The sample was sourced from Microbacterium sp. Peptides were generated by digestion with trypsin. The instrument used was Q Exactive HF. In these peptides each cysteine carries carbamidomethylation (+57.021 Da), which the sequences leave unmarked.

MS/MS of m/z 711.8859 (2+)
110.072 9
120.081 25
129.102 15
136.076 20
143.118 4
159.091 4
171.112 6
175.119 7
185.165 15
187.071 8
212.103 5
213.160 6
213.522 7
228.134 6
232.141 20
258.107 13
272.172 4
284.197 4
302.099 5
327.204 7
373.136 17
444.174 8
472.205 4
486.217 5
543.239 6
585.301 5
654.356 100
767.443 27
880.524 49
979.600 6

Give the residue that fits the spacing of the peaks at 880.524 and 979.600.
gap=99.076; residue=valine (V); residue mass=99.068

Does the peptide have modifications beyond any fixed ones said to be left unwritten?
None to report.

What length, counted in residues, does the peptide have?
14 residues long.

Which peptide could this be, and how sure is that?
ADADAVLLPPLDGR
Est. probability: 0.99

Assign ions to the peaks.
y6+ (654.356); y8+ (880.524); y7+ (767.443); y2+ (232.141); b4+ (373.136); internal-VL-CO (185.165); b3+ (258.107); b2+ (187.071); b5+ (444.174); y1+ (175.119); b6+ (543.239); internal-VL (213.160); y9+ (979.600); internal-AV (171.112); internal-DAD (302.099); internal-AVL (284.197); internal-AV-CO (143.118)

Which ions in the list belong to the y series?
y1, y2, y6, y7, y8 and y9.